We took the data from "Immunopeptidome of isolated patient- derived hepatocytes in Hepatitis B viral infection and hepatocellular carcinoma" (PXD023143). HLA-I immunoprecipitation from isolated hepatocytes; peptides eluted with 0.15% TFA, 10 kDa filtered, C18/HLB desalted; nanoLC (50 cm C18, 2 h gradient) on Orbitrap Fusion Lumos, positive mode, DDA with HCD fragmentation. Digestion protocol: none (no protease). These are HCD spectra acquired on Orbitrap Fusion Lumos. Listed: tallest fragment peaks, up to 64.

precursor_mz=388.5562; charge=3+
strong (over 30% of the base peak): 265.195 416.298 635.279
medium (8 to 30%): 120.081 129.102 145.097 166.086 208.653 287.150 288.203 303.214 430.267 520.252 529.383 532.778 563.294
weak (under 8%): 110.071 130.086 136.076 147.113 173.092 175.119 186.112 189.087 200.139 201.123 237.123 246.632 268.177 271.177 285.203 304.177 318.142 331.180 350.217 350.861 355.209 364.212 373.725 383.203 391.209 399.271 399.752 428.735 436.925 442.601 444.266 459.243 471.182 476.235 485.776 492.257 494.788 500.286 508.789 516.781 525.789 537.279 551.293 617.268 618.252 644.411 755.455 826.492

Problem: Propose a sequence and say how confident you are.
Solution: {"FRSEDIKRL": 0.99}

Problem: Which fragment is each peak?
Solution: 120.081 immonium F, 200.139 y3-NH3++, 208.653 y3++, 265.195 y4++, 271.177 y2-NH3, 285.203 int. KR, 287.150 b2-NH3, 288.203 y2, 304.177 b2, 318.142 b5++, 391.209 b3, 399.271 y3-NH3, 416.298 y3, 492.257 a4, 500.286 y8-NH3++, 516.781 b8++, 520.252 b4, 529.383 y4, 617.268 b5-H2O, 618.252 b5-NH3, 635.279 b5, 644.411 y5

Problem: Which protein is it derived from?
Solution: Conserved oligomeric Golgi complex subunit 4 (COG4, Q9H9E3), residues 775 to 783.

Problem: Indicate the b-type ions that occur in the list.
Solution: b2, b3, b4, b5 and b8.

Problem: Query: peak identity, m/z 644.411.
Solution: m/z 644.411, ion y5, the last 5 residues (DIKRL), charge 1+.

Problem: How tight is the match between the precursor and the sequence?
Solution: The expected m/z is 388.5559, making the error +0.8 ppm.